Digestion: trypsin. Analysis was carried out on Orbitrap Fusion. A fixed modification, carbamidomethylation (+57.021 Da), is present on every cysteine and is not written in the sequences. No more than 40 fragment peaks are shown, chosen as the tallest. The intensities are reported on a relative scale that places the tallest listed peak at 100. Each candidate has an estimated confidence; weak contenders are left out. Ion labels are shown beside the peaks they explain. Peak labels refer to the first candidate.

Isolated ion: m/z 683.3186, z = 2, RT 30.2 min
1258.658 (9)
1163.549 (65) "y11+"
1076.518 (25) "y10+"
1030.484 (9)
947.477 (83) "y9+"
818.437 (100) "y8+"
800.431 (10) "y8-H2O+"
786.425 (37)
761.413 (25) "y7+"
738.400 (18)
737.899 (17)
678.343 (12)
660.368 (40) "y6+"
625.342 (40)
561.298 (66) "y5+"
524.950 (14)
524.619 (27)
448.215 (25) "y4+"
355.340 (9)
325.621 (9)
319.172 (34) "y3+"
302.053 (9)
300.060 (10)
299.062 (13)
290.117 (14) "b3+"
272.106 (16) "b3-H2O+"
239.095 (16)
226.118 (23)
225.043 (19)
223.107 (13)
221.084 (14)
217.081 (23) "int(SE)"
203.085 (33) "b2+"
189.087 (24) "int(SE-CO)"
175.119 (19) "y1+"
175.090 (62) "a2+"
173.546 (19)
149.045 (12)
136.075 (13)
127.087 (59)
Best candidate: AMSEEGTVLEGSR (confidence 0.99)
Chemical formula: C54H92N16O23S | Precursor mass error: -1.1 ppm | Cleavages seen: 10 of 12 | Neutral mass: 1364.623 Da | Residues the ladder does not order: A1-M2, G11-S12